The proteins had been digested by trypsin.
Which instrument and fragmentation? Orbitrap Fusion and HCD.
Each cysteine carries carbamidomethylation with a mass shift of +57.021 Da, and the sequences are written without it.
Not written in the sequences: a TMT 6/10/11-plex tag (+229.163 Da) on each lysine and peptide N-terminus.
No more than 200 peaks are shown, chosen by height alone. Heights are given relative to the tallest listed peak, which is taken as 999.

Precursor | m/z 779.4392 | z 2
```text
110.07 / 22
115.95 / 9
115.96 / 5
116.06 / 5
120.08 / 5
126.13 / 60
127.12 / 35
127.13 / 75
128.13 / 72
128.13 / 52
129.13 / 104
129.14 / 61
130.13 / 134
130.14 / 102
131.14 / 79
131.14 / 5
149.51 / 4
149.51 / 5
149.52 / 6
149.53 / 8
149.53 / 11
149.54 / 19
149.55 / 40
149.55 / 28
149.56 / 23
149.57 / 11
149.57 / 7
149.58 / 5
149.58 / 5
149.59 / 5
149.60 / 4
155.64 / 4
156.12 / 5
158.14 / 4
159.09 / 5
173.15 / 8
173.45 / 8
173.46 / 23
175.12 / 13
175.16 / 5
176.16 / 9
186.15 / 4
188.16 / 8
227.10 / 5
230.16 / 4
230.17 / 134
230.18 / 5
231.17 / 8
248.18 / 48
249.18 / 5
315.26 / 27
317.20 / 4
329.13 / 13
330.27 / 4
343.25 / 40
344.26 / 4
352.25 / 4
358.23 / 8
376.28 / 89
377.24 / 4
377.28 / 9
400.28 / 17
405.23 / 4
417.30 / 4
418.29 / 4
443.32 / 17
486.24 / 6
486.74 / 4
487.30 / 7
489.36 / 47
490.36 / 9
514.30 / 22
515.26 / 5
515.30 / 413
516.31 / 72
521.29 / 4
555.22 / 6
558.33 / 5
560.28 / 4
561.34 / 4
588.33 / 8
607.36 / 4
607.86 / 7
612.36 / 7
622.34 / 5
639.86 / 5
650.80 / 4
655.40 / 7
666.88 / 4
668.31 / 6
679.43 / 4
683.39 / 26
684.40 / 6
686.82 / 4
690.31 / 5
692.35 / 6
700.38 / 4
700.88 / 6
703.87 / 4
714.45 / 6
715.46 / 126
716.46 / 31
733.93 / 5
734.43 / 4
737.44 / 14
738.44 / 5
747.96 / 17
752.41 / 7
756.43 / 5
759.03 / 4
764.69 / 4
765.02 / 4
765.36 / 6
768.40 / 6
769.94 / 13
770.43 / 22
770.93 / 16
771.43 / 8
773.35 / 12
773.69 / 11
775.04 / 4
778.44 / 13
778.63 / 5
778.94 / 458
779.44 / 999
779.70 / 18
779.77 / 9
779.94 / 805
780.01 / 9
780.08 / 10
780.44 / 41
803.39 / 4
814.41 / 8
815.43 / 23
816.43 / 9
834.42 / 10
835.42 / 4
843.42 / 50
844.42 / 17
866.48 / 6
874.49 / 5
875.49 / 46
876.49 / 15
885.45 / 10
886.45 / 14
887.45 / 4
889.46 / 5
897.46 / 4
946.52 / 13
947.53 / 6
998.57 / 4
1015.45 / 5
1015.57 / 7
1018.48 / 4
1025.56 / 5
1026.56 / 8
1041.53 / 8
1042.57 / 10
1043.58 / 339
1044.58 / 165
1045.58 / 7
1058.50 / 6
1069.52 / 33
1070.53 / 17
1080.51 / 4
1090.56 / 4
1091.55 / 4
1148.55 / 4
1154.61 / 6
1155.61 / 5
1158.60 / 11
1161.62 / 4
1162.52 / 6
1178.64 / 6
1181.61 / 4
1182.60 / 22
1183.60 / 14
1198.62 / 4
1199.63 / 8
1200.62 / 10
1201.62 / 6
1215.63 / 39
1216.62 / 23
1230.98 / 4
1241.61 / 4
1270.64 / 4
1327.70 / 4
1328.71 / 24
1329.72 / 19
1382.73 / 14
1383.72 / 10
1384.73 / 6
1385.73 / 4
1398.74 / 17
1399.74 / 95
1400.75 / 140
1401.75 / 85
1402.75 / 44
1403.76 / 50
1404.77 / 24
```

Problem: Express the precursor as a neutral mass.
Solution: First m/z − 1.00728, then × 2: 1556.864 Da.

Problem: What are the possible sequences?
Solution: LGDPACPEIK
Estimated probability: 99%

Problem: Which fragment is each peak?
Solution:
| m/z | ion |
|---|---|
| 126.13 | reporter ion |
| 127.12 | reporter ion |
| 127.13 | reporter ion |
| 128.13 | reporter ion |
| 128.13 | reporter ion |
| 129.13 | reporter ion |
| 129.14 | reporter ion |
| 130.13 | reporter ion |
| 130.14 | reporter ion |
| 131.14 | reporter ion |
| 131.14 | reporter ion |
| 227.10 | PE internal |
| 230.17 | intact tag |
| 231.17 | intact tag+i |
| 315.26 | a1 |
| 329.13 | PAC internal |
| 343.25 | b1 |
| 344.26 | b1+i |
| 376.28 | y1 |
| 377.28 | y1+i |
| 400.28 | b2 |
| 489.36 | y2 |
| 490.36 | y2+i |
| 515.30 | b3 |
| 516.31 | b3+i |
| 555.22 | PACPE internal |
| 612.36 | b4 |
| 655.40 | a5 |
| 668.31 | PACPEI internal |
| 683.39 | b5 |
| 684.40 | b5+i |
| 715.46 | y4 |
| 716.46 | y4+i |
| 770.43 | p-18^2 |
| 770.93 | p-18^2+i |
| 779.44 | p^2 |
| 779.94 | p^2+i |
| 780.44 | p^2+2i |
| 815.43 | a6 |
| 816.43 | a6+i |
| 843.42 | b6 |
| 844.42 | b6+i |
| 875.49 | y5 |
| 876.49 | y5+i |
| 946.52 | y6 |
| 947.53 | y6+i |
| 1025.56 | y7-18 |
| 1041.53 | a8 |
| 1043.58 | y7 |
| 1044.58 | y7+i |
| 1045.58 | y7+2i |
| 1069.52 | b8 |
| 1070.53 | b8+i |
| 1154.61 | a9 |
| 1155.61 | a9+i |
| 1158.60 | y8 |
| 1182.60 | b9 |
| 1183.60 | b9+i |
| 1215.63 | y9 |
| 1216.62 | y9+i |